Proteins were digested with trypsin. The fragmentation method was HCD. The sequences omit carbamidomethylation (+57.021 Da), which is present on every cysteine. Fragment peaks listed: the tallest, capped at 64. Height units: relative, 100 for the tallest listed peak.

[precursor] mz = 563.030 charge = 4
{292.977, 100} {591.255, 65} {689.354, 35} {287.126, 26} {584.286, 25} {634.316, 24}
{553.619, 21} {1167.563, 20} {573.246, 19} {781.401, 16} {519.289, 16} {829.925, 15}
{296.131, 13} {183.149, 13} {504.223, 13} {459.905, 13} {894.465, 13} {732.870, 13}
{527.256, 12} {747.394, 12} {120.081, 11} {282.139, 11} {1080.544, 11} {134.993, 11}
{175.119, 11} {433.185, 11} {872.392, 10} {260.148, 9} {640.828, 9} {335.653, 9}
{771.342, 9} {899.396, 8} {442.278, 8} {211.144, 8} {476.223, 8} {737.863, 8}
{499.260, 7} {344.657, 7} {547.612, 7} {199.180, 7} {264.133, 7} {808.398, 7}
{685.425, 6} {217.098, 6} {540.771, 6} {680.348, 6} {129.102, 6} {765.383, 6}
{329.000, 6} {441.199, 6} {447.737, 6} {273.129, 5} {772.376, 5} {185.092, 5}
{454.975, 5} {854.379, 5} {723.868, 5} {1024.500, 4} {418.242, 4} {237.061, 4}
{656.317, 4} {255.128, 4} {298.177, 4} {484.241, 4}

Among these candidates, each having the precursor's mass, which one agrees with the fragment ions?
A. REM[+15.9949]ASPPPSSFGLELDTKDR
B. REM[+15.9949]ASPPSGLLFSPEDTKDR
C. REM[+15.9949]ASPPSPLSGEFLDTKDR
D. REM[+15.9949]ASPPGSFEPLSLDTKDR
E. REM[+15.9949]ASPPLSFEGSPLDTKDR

C
Matched b and y ions per candidate: 18 for A, 20 for B, 26 for C, 17 for D and 17 for E.

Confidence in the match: 90%
Explained peaks:
120.081 immonium F
175.119 y(1)
183.149 int(PL-CO)
185.092 int(SP)
211.144 int(PL)
217.098 b(3)++
260.148 y(4)++
287.126 b(5)-H2O++
296.131 b(5)++
298.177 int(SPL)
335.653 b(6)-H2O++
344.657 b(6)++
418.242 y(3)
433.185 b(3)
447.737 y(7)++
459.905 y(12)+++
476.223 b(9)-H2O++
484.241 int(PLSGE)
504.223 b(4)
519.289 y(4)
527.256 b(5)-CH4SO
540.771 y(9)++
553.619 y(15)+++
573.246 b(5)-H2O
584.286 y(10)++
591.255 b(5)
634.316 y(5)
640.828 y(11)++
680.348 y(12)-H2O++
689.354 y(12)++
723.868 y(13)-H2O++
732.870 y(13)++
747.394 y(6)
781.401 y(14)++
808.398 b(15)++
829.925 y(15)++
854.379 b(8)-H2O
872.392 b(8)
894.465 y(7)
1167.563 y(10)